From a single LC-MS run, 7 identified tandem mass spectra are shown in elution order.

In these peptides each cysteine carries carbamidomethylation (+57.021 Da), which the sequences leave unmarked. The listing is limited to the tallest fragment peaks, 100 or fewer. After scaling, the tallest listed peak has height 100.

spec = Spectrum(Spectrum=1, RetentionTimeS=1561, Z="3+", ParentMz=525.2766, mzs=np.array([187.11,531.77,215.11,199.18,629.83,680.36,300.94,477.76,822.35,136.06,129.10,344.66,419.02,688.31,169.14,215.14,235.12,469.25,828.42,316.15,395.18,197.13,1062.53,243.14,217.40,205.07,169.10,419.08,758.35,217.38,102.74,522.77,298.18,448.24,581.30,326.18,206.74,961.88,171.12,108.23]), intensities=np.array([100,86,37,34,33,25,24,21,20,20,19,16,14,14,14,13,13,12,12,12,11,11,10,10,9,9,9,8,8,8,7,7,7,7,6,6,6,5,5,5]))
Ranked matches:
1) DVTPVPHNGCRPPK - good, 90%
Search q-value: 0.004
Measured neutral mass: 1572.808 Da
Marked peaks:
187.11	a2
531.77	y9++
215.11	b2
629.83	y11++
680.36	y12++
129.10	y1-H2O
169.14	PV-CO internal
235.12	PH internal
828.42	y7
316.15	b3
197.13	PV internal
1062.53	y9
298.18	VTP internal
581.30	y10++
171.12	y3++

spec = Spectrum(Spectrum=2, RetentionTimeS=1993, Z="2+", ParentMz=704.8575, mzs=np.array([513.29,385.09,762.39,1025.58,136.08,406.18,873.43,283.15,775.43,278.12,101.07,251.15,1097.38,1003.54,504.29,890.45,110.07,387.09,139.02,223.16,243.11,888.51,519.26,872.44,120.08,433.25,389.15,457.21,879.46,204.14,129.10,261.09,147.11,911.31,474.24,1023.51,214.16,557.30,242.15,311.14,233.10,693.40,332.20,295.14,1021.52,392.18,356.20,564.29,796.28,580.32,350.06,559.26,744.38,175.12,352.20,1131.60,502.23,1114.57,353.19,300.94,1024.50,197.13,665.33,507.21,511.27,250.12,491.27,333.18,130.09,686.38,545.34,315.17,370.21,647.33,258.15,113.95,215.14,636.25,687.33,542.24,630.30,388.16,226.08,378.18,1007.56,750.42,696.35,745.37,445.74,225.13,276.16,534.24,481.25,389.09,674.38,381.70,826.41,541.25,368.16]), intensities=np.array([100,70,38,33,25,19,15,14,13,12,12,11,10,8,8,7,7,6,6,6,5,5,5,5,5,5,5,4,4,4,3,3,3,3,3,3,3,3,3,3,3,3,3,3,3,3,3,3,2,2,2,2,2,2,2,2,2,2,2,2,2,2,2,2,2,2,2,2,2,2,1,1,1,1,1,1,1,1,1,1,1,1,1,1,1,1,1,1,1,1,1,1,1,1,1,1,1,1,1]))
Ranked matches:
1) YNQIQPTMTQGK - firm, 99%
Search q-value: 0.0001
Measured neutral mass: 1407.700 Da
Marked peaks:
762.39	y7
136.08	immonium Y
406.18	b3
873.43	y8-NH3
278.12	b2
101.07	immonium Q
1003.54	y9
890.45	y8
519.26	b4
872.44	y8-H2O
433.25	y4
389.15	b3-NH3
204.14	y2
129.10	y1-H2O
261.09	b2-NH3
147.11	y1
557.30	y10-H2O++
332.20	y3
356.20	NQI internal
564.29	y5
559.26	PTMTQ internal
744.38	b6
1131.60	y10
502.23	b4-NH3
1114.57	y10-NH3
250.12	a2
130.09	y1-NH3
315.17	y3-NH3
370.21	QIQ internal
647.33	b5
630.30	b5-NH3
388.16	b3-H2O
378.18	a3
696.35	precursor-NH3++
381.70	y7++
Likely co-fragmented peptide: YFGEDCEDCGR/2 at m/z 704.26, with y1 175.12, b2 311.14, b3 368.16, y3 392.18, y4 507.21, y5 636.25, y6 796.28, y7 911.31, y9 1097.38

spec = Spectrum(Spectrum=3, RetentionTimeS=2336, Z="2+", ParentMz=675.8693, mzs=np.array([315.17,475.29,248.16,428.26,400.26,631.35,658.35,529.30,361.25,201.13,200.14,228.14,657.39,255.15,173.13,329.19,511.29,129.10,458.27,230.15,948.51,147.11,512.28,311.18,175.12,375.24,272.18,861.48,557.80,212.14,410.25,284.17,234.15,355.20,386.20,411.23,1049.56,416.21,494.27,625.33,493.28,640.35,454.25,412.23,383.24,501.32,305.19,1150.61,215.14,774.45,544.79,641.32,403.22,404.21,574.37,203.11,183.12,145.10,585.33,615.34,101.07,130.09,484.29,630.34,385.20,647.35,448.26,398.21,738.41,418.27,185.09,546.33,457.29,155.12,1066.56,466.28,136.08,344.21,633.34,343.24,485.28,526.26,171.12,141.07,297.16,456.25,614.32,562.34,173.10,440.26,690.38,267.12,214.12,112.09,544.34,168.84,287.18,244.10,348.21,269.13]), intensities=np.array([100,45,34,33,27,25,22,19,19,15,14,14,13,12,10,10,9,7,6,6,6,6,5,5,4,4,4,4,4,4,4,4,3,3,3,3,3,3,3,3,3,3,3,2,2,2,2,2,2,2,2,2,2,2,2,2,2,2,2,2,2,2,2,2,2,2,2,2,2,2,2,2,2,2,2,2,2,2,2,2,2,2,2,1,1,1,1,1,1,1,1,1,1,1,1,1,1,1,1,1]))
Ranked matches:
1) LSTTSSVEQLASK - firm, 99%
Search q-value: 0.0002
Measured neutral mass: 1349.724 Da
Marked peaks:
400.26	y4-H2O
658.35	b7-H2O
529.30	y5-NH3
201.13	b2
173.13	a2
329.19	y6-H2O++
129.10	y1-H2O
948.51	y9
147.11	y1
861.48	y8
284.17	b3-H2O
234.15	y2
1049.56	y10
305.19	y3
1150.61	y11
774.45	y7
183.12	b2-H2O
101.07	immonium Q
130.09	y1-NH3
418.27	y4
546.33	y5
287.18	y3-H2O

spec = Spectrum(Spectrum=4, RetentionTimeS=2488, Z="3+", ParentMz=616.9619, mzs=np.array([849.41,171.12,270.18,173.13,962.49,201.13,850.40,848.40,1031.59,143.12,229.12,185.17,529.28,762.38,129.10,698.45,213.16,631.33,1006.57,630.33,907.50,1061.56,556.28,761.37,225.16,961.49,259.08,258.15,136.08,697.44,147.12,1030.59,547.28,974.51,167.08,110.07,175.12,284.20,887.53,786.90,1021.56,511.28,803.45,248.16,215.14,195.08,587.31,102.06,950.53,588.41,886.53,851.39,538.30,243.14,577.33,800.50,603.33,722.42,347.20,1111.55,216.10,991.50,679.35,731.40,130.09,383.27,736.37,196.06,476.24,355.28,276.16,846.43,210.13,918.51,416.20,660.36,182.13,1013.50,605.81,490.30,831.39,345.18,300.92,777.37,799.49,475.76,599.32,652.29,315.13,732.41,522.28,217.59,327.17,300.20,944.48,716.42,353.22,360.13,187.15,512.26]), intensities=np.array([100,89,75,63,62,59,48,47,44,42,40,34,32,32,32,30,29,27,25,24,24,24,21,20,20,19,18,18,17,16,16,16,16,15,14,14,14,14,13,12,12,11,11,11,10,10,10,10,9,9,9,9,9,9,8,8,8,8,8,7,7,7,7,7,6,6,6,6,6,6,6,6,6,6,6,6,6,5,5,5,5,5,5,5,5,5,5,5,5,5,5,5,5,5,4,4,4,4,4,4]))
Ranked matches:
1) EM(+15.99)TNFVHGADALAEAEK - good, 90%
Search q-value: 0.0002
Measured neutral mass: 1847.864 Da
Marked peaks:
129.10	y1-H2O
556.28	y11++
259.08	b2-H2O
258.15	y2-H2O
147.12	y1
547.28	y5
110.07	immonium H
786.90	y15++
102.06	a1
347.20	y3
1111.55	y11
679.35	y13++
731.40	y7
130.09	y1-NH3
736.37	y14++
476.24	y4
276.16	y2
846.43	y8
660.36	y6
605.81	y12++
360.13	b3-H2O
Likely co-fragmented peptide: AVVLSMTPQER/2 at m/z 615.83, with b2 171.12, y1 175.12, b3 270.18, b4 383.27, y4 529.28, y5 630.33, y6 761.37, y7 848.40, y8 961.49

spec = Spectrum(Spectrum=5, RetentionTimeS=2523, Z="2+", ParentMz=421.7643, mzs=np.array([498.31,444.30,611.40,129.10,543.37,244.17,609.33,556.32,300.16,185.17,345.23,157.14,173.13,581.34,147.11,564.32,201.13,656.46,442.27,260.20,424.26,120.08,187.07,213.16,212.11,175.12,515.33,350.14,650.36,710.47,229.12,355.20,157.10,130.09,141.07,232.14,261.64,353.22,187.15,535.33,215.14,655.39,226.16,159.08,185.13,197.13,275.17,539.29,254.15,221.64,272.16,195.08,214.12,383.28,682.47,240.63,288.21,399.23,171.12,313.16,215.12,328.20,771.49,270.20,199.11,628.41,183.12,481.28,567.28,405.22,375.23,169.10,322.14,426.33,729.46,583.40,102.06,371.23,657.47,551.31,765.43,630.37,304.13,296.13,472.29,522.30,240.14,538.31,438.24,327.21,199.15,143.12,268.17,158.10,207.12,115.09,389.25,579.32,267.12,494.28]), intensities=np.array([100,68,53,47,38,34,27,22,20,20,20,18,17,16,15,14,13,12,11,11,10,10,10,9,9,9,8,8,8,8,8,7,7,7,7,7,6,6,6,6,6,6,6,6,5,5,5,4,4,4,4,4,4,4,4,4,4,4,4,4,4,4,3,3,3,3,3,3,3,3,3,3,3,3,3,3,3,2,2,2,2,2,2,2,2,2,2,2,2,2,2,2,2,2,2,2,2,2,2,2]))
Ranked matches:
1) ADLVVIGR - firm, 99%
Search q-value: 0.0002
Measured neutral mass: 841.514 Da
Marked peaks:
444.30	y4
543.37	y5
300.16	b3
345.23	y3
656.46	y6
187.07	b2
175.12	y1
232.14	y2
159.08	a2
272.16	a3
399.23	b4
215.12	y2-NH3
328.20	y3-NH3
771.49	y7
371.23	a4
158.10	y1-NH3

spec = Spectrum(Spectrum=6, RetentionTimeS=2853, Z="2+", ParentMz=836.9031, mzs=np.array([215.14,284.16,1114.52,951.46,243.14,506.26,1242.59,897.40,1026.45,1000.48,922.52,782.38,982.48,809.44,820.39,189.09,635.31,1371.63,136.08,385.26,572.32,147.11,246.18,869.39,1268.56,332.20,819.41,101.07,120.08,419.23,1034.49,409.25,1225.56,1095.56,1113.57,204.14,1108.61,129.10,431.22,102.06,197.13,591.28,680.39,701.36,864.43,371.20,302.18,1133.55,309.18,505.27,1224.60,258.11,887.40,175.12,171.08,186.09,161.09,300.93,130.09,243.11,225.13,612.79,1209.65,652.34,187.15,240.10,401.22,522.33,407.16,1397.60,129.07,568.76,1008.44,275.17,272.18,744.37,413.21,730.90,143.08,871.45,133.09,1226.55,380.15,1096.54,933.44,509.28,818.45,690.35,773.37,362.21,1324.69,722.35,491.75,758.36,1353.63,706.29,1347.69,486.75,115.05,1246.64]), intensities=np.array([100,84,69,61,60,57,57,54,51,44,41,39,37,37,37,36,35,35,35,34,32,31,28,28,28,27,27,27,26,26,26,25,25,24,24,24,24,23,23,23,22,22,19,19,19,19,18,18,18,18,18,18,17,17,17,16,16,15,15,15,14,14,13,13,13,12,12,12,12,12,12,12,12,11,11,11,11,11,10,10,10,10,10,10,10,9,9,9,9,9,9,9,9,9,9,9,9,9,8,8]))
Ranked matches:
1) STLEQYSYEYYVK - firm, 99%
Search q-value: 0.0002
Measured neutral mass: 1671.792 Da
Marked peaks:
284.16	b3-H2O
1114.52	y8
951.46	y7
1242.59	y9
189.09	b2
1371.63	y10
136.08	immonium Y
572.32	y4
147.11	y1
246.18	y2
101.07	immonium Q
409.25	y3
1225.56	y9-NH3
129.10	y1-H2O
431.22	b4
102.06	immonium E
701.36	y5
864.43	y6
371.20	LEQ internal
302.18	b3
171.08	b2-H2O
161.09	a2
130.09	y1-NH3
612.79	y9-H2O++
413.21	b4-H2O
1353.63	y10-H2O

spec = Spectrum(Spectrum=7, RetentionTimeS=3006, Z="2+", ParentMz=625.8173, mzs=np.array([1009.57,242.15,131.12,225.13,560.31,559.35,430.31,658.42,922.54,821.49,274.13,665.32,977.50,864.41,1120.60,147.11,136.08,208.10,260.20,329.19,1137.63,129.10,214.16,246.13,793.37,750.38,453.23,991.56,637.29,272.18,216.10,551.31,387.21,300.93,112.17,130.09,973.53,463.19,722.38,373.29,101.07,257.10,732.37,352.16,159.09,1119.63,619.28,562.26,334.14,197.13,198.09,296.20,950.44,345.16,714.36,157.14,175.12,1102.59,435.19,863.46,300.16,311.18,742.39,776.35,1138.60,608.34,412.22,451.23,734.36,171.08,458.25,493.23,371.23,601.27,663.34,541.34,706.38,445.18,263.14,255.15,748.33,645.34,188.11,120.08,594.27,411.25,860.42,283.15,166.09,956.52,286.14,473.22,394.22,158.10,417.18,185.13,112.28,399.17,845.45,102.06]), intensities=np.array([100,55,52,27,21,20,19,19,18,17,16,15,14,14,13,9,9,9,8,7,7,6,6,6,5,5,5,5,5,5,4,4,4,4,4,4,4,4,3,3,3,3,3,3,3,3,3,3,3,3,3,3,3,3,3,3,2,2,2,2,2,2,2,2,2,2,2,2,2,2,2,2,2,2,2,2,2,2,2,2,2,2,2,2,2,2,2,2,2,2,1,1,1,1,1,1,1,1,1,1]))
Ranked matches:
1) ICLAQPDMFR - good, 90%
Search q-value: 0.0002
Measured neutral mass: 1249.620 Da
Marked peaks:
274.13	b2
665.32	y5
977.50	y8
864.41	y7
246.13	a2
793.37	y6
453.23	y3
387.21	b3
101.07	immonium Q
175.12	y1
776.35	y6-NH3
458.25	b4
120.08	immonium F
158.10	y1-NH3
Likely co-fragmented peptide: IQSTYVEGLLK/2 at m/z 625.86, with y1 147.11, b2 242.15, y2 260.20, b3 329.19, y3 373.29, y4 430.31, y5 559.35, y6 658.42, y7 821.49, y8 922.54, y9 1009.57, y10 1137.63

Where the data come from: Experimental condition: material: bacterial cells; medium: meat simulation medium; time: exponential growth phase. The peptides come from proteins digested with trypsin. Fragmentation: HCD; instrument: Q Exactive HF-X.